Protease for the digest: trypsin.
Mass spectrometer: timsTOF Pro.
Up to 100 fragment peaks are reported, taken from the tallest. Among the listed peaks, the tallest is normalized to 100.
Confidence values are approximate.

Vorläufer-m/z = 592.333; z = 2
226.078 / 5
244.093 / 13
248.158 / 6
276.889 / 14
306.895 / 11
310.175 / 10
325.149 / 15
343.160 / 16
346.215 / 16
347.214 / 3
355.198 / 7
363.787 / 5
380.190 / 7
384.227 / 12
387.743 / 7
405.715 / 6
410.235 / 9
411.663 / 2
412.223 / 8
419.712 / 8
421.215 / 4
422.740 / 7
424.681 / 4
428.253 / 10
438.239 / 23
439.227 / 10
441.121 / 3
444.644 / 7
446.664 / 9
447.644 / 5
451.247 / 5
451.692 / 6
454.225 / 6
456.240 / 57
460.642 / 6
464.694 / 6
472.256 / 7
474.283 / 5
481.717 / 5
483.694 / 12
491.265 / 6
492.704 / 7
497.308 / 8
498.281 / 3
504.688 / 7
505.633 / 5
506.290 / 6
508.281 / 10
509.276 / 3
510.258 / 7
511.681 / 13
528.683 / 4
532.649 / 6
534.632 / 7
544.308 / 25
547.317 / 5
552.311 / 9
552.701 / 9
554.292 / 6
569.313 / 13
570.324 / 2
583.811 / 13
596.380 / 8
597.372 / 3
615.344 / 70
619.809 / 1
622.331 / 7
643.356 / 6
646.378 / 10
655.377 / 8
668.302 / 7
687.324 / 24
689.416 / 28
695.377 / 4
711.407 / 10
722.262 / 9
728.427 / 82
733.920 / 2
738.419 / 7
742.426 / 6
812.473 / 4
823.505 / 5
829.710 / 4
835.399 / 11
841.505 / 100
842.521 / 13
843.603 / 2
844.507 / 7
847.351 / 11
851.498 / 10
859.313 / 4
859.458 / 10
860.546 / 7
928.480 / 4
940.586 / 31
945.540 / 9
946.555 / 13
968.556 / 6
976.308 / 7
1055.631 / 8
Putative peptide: ENVLLAAQPTK
Probability correct: 0.99
Modified residues: none; Elemental formula: C52H90N14O17; Share of listed intensity explained: 43%; Bonds covered: 7 of 10; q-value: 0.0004
Interpreted peaks:
b2-H2O	226.078
b2	244.093
y2	248.158
b3-H2O	325.149
b3	343.160
b4-H2O	438.239
b4-NH3	439.227
b4	456.240
y5	544.308
b5-NH3	552.311
y6	615.344
b7	711.407
y7	728.427
y8-H2O	823.505
y8	841.505
y9	940.586